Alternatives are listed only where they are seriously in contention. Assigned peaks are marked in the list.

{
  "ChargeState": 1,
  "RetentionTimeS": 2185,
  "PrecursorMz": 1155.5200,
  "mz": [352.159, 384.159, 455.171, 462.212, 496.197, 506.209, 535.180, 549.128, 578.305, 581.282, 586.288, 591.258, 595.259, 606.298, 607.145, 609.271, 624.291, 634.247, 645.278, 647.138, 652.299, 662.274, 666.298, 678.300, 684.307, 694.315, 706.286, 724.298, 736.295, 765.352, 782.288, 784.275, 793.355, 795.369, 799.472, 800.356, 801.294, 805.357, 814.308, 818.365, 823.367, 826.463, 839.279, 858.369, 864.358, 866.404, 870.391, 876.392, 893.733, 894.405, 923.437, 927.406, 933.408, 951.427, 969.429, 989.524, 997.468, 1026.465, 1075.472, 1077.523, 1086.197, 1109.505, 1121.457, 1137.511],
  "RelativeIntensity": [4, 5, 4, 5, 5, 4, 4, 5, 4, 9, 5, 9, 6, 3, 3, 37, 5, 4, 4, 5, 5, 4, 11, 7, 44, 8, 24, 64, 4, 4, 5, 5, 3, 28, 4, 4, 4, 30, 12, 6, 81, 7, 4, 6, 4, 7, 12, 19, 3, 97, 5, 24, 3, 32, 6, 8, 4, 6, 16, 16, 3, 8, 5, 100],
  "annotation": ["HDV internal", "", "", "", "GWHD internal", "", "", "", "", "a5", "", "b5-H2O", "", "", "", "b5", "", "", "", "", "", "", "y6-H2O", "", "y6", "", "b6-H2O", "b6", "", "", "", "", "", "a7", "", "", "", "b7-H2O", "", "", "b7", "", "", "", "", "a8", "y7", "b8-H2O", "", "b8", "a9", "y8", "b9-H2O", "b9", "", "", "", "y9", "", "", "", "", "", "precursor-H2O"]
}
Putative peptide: EVGWHDVAGW
Confidence: 99%
Modifications: none
Monoisotopic mass: 1154.5145 Da
Mass error: -1.5 ppm
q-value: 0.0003
Protein: ATP-dependent 6-phosphofructokinase, liver type (PFKL, P17858)
Precursor neutral mass: 1154.513 Da
Residues whose order the peaks leave open: none

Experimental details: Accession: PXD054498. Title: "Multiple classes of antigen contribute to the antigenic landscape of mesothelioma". Sample species: Homo sapiens. Sample conditions: material: pleural effusion cells; clinical group: epithelioid malignant pleural mesothelioma; extract: HLA class I peptides (W6/32 immunoprecipitation). Prep note: protease digestion skipped. Spectra from Bruker Daltonics timsTOF series.